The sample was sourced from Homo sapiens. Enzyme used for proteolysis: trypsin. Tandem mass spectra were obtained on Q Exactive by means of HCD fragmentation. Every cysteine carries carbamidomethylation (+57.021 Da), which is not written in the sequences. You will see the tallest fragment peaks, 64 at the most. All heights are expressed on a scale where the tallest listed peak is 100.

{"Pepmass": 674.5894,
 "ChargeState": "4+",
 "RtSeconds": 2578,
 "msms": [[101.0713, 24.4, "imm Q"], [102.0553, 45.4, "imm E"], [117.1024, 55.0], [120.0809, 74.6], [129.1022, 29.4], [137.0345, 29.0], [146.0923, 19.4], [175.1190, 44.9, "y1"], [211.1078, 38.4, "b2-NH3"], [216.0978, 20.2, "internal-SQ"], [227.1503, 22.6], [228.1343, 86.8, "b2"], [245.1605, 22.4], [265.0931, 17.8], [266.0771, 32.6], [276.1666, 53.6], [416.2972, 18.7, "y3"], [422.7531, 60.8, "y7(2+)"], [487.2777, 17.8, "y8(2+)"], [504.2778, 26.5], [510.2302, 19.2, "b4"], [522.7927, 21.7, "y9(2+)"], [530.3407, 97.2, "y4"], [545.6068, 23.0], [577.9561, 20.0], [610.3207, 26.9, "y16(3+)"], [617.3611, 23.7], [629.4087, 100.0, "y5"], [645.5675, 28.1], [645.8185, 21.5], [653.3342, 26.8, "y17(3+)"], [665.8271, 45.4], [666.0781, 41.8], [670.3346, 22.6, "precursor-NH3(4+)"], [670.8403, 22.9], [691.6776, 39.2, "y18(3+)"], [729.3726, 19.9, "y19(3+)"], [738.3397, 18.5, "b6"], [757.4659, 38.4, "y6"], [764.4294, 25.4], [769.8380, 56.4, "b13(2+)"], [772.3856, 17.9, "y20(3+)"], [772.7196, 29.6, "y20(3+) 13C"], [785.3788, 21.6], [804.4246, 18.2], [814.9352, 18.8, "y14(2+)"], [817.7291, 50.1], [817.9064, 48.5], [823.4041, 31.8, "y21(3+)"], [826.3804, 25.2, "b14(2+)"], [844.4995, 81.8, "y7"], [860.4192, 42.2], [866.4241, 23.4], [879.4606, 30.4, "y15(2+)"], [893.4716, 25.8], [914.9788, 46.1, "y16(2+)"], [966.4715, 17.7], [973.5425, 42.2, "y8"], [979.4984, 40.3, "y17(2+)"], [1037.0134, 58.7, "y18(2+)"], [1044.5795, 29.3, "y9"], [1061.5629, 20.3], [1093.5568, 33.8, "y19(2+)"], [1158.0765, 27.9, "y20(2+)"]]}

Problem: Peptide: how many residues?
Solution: It has 23 residues.

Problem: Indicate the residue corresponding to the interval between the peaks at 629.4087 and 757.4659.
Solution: Delta = 128.0572; match: glutamine (Q) (residue mass 128.0586).

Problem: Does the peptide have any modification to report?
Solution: Yes, the peptide bears oxidation on H3.

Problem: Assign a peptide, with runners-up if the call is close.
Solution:
1) VQH[Oxidation]ELDEAEERADIAESQVNKLR: probable

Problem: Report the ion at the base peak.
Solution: It is y5 at m/z 629.4087: the last 5 residues (VNKLR), charge 1+.

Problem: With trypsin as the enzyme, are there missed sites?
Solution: n = 2; after R11 and K21.

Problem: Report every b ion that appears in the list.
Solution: b2, b4, b6, b13 and b14.

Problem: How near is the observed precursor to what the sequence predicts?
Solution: The calculated m/z is 674.5875, so the error is +2.8 ppm.